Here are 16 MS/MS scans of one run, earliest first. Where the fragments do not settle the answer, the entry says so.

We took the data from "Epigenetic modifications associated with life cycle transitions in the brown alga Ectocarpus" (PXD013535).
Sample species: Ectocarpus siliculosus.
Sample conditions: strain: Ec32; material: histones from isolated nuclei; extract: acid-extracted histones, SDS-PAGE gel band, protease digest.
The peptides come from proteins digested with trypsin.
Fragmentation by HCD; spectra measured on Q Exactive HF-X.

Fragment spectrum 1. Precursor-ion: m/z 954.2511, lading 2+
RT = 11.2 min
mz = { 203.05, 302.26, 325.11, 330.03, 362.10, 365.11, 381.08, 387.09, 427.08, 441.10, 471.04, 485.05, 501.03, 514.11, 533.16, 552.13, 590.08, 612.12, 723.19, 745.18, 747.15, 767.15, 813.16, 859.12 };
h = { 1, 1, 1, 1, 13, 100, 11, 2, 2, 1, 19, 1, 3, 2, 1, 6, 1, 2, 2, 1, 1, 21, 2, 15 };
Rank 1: no confident match

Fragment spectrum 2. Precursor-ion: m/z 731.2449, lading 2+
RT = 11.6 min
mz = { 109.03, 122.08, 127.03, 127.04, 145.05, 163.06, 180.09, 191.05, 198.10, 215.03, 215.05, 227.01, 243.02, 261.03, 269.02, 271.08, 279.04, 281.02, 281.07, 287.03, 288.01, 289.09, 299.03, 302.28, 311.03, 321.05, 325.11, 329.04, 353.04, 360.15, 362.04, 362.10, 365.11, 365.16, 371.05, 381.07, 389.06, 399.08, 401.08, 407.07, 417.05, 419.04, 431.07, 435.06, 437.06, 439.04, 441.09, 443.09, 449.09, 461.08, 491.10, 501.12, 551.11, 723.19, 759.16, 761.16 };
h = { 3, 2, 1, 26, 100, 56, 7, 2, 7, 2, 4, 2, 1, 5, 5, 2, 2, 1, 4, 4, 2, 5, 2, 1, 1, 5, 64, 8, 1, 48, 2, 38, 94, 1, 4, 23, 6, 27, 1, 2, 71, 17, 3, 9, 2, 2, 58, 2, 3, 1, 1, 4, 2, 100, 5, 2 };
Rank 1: unidentified

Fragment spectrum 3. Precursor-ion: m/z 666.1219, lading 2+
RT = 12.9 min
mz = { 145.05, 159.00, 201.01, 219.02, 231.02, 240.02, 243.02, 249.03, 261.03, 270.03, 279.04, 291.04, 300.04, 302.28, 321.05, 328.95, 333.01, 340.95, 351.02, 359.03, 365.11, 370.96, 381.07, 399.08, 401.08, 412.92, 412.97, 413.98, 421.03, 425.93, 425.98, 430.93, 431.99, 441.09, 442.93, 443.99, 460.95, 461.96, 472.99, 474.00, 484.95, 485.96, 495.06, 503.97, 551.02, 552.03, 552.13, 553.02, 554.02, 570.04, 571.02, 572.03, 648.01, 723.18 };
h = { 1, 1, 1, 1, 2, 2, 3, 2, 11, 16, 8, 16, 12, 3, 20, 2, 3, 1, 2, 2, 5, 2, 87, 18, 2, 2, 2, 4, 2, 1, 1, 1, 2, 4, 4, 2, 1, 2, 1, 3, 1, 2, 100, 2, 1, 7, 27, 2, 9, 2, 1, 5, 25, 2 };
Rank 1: no peptide assigned

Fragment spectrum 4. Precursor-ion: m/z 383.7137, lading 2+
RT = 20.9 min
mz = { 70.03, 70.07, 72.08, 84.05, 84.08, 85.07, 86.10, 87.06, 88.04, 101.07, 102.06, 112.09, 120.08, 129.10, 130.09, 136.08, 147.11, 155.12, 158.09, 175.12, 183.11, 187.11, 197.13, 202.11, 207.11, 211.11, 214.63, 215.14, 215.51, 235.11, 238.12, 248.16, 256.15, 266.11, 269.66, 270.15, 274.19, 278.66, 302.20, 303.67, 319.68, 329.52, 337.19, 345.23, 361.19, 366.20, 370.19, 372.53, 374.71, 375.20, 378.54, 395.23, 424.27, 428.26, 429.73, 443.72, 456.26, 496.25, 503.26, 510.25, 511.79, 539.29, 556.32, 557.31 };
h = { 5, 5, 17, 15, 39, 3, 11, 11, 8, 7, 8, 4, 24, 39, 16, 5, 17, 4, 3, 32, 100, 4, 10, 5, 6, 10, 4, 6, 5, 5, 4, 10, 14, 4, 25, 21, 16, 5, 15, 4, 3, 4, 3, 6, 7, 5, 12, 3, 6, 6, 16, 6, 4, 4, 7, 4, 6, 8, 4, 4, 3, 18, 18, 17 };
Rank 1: VPGGSPPR [25%]; alternatively other [75%]
Peak identities: immonium P (70.07), immonium V (72.08), immonium R-NH3 (112.09), y1-NH3 (158.09), y1 (175.12), b2 (197.13), prec-H2O(2+) (374.71), prec-NH3(2+) (375.20), y4 (456.26), y5-NH3 (496.25)

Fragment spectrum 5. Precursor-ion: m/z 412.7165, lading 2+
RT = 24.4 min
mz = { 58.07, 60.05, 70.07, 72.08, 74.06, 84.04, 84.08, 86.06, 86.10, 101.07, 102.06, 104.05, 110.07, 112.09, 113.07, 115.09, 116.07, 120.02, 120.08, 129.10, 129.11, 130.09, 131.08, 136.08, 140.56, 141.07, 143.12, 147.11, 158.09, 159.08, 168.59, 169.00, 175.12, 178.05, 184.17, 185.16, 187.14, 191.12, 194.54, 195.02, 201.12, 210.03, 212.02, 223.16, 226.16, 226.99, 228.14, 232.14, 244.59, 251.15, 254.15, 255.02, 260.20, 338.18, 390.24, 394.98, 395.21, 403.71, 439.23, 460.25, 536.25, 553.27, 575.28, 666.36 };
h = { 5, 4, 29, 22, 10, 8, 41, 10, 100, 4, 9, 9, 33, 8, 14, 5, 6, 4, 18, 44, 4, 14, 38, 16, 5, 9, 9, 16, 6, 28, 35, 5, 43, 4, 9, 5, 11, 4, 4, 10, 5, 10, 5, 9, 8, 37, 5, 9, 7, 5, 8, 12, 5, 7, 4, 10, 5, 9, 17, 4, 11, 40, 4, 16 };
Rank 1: GTLNTYR [90%]
Mods: none
Monoisotopic mass: 823.4188 Da
Explained intensity: 41%
Protein: N-acetyltransferase domain-containing protein (Esi_0133_0004, D7FJC5)
Species: Ectocarpus siliculosus
Order taken from the database: G1-T2
Peak identities: immonium T (74.06), immonium L/I (86.10), immonium R-NH3 (112.09), immonium R (129.11), a2 (131.08), immonium Y (136.08), b2-H2O (141.07), y1-NH3 (158.09), b2 (159.08), y1 (175.12), b3-H2O (254.15), y2 (338.18), prec-H2O(2+) (403.71), y3 (439.23), y4-NH3 (536.25), y4 (553.27), y5 (666.36)

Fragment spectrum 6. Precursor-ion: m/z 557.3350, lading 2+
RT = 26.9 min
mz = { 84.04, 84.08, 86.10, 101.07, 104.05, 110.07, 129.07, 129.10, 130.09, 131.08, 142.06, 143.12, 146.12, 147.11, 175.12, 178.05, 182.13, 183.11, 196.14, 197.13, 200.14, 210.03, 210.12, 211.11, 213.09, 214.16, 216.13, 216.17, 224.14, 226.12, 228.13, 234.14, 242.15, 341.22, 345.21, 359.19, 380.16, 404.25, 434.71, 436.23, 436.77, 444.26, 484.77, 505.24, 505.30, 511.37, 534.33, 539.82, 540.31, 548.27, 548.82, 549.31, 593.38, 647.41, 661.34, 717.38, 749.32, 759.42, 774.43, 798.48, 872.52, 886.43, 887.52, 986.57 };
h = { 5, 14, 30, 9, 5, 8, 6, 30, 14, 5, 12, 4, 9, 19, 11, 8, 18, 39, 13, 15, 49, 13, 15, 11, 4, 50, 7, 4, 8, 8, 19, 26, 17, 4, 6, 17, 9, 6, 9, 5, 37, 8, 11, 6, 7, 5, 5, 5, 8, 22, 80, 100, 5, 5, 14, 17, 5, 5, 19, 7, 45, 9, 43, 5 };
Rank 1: QIPQLATSKK [65%]; alternatively other [35%]
Peak identities: immonium Q-NH3 (84.04), immonium K-NH3 (84.08), immonium L/I (86.10), a1 (101.07), y1-H2O (129.10), y1-NH3 (130.09), y1 (147.11), a2 (214.16), b2-H2O (224.14), b2 (242.15), y3-NH3 (345.21), y8(2+) (436.77), y5 (534.33), prec-NH3(2+) (548.82), y6 (647.41), y8 (872.52)

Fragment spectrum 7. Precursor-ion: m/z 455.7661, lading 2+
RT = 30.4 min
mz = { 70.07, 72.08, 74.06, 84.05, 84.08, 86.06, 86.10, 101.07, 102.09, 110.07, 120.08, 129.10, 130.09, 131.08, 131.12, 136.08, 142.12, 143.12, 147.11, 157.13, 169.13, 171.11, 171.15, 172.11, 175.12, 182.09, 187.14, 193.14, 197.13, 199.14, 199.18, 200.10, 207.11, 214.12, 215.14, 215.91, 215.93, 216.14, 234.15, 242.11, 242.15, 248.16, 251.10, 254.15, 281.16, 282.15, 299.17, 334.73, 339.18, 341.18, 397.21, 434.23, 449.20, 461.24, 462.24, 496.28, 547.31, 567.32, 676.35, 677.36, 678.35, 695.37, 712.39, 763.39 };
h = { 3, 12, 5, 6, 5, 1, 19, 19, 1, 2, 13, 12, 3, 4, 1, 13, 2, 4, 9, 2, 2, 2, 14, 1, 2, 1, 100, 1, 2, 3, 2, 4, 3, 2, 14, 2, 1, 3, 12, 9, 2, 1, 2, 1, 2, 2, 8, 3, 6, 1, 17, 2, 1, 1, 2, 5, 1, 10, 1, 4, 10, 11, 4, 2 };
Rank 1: no reliable match

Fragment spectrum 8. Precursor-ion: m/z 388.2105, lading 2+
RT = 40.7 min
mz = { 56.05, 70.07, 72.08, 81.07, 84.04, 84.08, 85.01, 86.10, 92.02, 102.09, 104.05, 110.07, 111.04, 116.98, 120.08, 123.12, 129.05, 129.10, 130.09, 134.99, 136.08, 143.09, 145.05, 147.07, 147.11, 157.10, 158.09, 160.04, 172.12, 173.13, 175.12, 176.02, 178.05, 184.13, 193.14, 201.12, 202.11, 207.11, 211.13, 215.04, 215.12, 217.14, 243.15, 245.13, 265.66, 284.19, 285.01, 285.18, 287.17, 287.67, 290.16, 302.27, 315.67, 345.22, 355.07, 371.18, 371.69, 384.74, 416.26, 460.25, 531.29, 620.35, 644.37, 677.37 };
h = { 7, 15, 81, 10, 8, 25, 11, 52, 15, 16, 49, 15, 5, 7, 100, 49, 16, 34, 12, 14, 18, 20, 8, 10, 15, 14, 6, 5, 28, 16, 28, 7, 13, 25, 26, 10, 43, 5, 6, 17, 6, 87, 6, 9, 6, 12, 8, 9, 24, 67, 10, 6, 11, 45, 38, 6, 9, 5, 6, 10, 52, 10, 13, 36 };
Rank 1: MLADLGR [90%]
Mods: none
Monoisotopic mass: 774.4058 Da
Explained intensity: 26%
Protein: Soluble NSF Attachment Protein (SNAP) Receptor (SNARE) (SNR12, D8LCV7)
Species: Ectocarpus siliculosus
Order taken from the database: L5-G6
Peak identities: immonium L/I (86.10), immonium M (104.05), y1-NH3 (158.09), y1 (175.12), y2-NH3 (215.12), a2 (217.14), y3 (345.22), y4 (460.25), y5 (531.29), y6 (644.37)

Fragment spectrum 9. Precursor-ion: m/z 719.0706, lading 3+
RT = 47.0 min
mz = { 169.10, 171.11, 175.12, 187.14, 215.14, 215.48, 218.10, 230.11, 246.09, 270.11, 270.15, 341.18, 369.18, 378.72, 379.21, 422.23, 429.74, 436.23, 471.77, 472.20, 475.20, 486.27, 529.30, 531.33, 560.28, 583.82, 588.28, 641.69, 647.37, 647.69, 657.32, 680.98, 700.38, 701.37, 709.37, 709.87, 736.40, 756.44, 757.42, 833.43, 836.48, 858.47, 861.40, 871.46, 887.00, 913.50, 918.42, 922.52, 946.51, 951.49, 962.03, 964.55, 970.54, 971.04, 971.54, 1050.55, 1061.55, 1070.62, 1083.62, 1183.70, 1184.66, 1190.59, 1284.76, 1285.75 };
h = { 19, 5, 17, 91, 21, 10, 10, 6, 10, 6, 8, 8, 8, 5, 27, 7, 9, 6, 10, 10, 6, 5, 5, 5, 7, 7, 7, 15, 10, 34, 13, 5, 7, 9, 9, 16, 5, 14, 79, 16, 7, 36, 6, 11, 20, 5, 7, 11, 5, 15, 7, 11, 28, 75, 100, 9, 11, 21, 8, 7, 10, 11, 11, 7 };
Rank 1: GLGIVENAVM[+15.9949]LGTPIGTKRGR [25%]; alternatively other [75%]
Peak identities: b2 (171.11), y1 (175.12), b8-H2O (736.40), y16(2+) (858.47), y18(2+) (964.55)

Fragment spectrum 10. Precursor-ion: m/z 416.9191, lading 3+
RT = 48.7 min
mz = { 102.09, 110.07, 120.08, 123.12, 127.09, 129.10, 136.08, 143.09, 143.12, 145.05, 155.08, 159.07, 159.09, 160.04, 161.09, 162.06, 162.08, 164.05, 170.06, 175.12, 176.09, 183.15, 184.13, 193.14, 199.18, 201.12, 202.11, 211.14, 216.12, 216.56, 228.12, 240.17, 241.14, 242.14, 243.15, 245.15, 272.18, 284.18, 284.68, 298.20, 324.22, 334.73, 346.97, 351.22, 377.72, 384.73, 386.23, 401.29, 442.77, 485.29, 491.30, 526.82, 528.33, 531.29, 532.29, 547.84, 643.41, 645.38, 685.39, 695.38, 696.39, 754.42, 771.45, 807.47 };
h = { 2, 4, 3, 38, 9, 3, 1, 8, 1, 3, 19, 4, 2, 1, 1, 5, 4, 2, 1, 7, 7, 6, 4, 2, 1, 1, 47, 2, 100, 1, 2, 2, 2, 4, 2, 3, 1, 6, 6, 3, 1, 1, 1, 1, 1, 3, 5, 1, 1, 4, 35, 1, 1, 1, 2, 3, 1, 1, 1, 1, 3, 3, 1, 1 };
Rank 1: no confident match

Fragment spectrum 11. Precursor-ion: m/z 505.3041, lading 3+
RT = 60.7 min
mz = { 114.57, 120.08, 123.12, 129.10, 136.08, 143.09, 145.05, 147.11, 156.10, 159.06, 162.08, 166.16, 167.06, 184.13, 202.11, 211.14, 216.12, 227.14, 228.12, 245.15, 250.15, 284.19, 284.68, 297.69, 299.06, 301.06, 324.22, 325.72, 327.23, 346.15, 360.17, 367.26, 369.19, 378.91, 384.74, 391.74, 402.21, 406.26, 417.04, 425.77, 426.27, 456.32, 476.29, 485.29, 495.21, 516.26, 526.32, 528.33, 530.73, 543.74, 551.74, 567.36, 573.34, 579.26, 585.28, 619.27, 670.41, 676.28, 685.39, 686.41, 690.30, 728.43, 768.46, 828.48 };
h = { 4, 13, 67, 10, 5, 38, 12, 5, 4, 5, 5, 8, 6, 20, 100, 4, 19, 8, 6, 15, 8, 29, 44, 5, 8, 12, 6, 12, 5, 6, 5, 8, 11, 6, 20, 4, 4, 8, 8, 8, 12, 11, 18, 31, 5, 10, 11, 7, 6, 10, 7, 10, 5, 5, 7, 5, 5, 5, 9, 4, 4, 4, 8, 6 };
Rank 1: none found

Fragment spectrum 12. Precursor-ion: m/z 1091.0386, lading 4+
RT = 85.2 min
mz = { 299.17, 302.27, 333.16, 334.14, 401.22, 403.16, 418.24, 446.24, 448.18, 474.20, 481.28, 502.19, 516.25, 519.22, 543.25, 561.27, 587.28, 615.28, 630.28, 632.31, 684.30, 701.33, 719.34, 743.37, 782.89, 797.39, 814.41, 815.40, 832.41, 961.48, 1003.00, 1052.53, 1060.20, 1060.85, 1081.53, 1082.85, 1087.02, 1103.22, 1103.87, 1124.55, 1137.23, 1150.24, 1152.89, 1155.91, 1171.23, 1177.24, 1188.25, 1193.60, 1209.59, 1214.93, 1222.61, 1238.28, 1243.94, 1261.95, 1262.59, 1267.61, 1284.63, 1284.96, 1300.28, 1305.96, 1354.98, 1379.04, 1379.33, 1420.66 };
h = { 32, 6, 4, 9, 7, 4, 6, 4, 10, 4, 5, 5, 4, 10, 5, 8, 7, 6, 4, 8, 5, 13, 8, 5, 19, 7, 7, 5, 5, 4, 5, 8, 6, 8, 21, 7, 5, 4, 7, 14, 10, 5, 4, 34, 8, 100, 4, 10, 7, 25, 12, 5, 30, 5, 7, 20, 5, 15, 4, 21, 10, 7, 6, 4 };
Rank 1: INAFDASIGTESC[+57.0215]VM[+15.9949]SFIVQR[+14.0157]PITEPGFYLERNEVQGR [90%]
Mods: carbamidomethylation on C13, oxidation on M15 and methylation on R21
Monoisotopic mass: 4360.1256 Da
Explained intensity: 60%
Protein: Multifunctional fusion protein (rbcS, D1J7D7)
Species: Ectocarpus siliculosus
Order taken from the database: I1-A3, G9-T10, C13-R21, P22-E25, P26-R38
Peak identities: b3 (299.17), internal NAF (333.16), internal AFD (334.14), a4 (418.24), b4 (446.24), internal NAFD (448.18), b5-H2O (543.25), b5 (561.27), b6-NH3 (615.28), b6 (632.31), b7-H2O (701.33), b7 (719.34), y13(2+) (782.89), b8-H2O (814.41), b8-NH3 (815.40), b8 (832.41), y17(2+) (1003.00), y26(3+) (1052.53), y27(3+) (1081.53), y28(3+) (1124.55), y30(3+) (1177.24), y31(3+) (1214.93), y32(3+) (1243.94), y33(3+) (1267.61), y34(3+) (1305.96), y35(3+) (1354.98)

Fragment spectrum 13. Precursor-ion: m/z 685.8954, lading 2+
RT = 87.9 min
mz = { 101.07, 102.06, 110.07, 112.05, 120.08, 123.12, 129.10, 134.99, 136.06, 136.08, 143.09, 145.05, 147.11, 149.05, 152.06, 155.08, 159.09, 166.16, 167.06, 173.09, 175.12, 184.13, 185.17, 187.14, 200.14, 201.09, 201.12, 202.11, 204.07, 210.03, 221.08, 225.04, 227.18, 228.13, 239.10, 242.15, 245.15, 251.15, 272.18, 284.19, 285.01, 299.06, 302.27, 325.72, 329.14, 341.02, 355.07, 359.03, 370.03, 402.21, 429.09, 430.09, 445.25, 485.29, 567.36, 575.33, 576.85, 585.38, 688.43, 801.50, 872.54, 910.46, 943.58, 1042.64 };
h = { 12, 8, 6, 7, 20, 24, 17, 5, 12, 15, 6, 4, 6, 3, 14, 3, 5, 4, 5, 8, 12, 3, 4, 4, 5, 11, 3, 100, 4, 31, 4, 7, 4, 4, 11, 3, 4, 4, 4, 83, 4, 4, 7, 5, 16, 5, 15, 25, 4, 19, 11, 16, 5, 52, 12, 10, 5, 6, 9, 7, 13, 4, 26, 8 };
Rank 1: AEQVAALLC[+57.0215]LLR[+14.0157] [90%]
Mods: carbamidomethylation on C9 and methylation on R12
Monoisotopic mass: 1369.7752 Da
Explained intensity: 16%
Protein: Anthranilate Phosphoribosyltransferase (Esi_0003_0266, D7FW59)
Species: Ectocarpus siliculosus
Order taken from the database: A1-E2, C9-R12
Peak identities: immonium Q (101.07), immonium E (102.06), a2 (173.09), b2 (201.09), b3 (329.14), y4 (575.33), y5 (688.43), y6 (801.50), y7 (872.54), y8 (943.58), y9 (1042.64)

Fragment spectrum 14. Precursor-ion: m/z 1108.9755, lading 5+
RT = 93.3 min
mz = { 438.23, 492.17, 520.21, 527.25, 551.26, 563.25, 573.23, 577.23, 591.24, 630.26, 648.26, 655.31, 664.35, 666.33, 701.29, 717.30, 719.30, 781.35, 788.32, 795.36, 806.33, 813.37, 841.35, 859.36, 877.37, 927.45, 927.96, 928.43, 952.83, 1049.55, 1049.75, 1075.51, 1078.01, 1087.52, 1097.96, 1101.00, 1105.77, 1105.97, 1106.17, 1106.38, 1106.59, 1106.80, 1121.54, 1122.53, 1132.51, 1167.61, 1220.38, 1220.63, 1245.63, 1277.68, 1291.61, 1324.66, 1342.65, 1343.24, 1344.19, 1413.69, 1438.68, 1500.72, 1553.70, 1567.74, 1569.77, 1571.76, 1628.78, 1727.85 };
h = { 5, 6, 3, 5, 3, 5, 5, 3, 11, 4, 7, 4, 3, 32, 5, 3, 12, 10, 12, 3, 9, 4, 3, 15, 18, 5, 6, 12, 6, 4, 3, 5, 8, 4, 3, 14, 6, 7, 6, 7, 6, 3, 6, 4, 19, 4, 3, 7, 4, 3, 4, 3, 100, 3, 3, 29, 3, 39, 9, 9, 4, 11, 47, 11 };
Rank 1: no confident match

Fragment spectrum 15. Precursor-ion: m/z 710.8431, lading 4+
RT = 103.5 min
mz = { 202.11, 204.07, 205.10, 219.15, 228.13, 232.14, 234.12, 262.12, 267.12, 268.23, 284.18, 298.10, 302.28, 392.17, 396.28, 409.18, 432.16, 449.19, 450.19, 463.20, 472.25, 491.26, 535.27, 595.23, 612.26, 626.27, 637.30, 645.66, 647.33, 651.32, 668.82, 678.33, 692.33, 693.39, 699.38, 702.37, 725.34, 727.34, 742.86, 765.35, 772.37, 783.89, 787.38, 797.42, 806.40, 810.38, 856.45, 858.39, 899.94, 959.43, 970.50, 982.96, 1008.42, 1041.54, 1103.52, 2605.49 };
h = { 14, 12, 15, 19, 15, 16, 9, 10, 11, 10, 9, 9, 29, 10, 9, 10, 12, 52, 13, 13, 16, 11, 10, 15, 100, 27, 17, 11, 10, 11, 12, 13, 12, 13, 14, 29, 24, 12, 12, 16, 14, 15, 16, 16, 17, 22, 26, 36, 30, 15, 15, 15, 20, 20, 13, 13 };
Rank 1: none found

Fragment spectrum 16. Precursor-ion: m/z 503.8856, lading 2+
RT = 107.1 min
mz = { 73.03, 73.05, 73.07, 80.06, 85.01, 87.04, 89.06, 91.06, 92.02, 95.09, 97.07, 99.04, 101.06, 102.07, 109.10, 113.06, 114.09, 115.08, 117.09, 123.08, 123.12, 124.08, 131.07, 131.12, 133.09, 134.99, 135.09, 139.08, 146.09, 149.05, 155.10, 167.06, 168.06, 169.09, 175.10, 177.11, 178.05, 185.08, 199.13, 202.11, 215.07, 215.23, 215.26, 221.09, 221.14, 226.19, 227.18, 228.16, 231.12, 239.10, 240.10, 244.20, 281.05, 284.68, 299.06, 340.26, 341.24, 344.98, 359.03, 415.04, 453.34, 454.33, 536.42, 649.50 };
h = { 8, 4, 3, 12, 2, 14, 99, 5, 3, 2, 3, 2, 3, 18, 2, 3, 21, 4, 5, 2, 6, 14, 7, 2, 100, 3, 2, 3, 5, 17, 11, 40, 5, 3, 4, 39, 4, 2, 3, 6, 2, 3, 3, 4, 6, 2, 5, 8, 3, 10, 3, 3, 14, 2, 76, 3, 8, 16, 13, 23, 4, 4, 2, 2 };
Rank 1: no reliable match